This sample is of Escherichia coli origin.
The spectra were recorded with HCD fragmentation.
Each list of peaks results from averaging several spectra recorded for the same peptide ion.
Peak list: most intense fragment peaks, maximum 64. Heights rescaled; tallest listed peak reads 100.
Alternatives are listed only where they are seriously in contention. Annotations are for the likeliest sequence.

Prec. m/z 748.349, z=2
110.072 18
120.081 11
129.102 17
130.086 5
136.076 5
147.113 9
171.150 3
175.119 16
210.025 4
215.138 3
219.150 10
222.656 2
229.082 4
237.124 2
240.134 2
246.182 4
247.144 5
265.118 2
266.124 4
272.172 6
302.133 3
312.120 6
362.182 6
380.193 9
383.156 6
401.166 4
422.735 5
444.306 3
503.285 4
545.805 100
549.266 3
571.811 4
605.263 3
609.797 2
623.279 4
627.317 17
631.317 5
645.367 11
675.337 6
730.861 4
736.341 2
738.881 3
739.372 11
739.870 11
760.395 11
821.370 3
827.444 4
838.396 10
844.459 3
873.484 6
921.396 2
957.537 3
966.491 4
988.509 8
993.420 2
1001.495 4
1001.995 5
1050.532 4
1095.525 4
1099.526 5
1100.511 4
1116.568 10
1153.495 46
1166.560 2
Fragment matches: 147.11 = y1 +K | 246.18 = y2 +V | 503.29 = y4 +EQ | 675.34 = y6 +GD | 838.40 = y7 +Y | 966.49 = y8 +K | 1095.53 = y9 +E | 1166.56 = y10 +A | 229.08 = b2 +(+27.99)-AE | 401.17 = b4 +TA | 821.37 = b7 +EKY | 993.42 = b9 +GD | 129.10 = y1-18 | 130.09 = y1-17 | 312.12 = b3-18 | 383.16 = b4-18 | 302.13 = a3 | 136.08 = imm(Y)
Candidates, best first:
* (+27.99)-AETAEKYGDEQVK - 95%
Molecular formula: C63H98N16O26; Bond coverage: 9 of 12; Protein match: 2,3-bisphosphoglycerate-dependent phosphoglycerate mutase (gpmA, P62707); Protein positions: 101-113; Organism: Escherichia coli